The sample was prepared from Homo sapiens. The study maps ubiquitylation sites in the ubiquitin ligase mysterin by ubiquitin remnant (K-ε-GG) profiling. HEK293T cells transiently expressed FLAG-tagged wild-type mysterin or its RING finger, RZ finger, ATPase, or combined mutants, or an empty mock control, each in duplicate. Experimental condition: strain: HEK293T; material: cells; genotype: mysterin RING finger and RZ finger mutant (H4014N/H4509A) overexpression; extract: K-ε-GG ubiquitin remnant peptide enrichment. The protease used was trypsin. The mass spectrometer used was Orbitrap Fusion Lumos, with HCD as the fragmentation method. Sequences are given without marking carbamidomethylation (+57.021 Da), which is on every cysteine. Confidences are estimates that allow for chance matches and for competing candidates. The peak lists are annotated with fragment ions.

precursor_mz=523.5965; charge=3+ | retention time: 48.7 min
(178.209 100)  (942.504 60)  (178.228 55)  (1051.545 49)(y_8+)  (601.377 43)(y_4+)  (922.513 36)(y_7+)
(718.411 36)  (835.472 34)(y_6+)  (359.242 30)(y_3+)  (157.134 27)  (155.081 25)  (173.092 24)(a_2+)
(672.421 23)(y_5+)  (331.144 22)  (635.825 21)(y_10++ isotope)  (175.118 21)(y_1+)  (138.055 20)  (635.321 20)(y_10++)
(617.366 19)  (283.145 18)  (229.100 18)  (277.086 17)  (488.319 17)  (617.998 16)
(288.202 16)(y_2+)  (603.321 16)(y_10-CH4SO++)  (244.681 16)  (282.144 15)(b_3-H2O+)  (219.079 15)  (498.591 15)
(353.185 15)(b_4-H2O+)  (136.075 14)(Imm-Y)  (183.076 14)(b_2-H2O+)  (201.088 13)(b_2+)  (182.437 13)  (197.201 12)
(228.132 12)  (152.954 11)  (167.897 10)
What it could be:
1. EAVAM(+15.99)ESYAK(+114.04)ALR	0.99
Mods: oxidation on M5 and a diglycine remnant of ubiquitin on K10; Chemical formula: C66H109N19O23S; Mass error: +0.8 ppm; Explained intensity: 42%; Bond coverage: 10 of 12; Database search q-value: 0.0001; Taxon: Homo sapiens; Order not shown by the fragments: E1-A2, A4-M5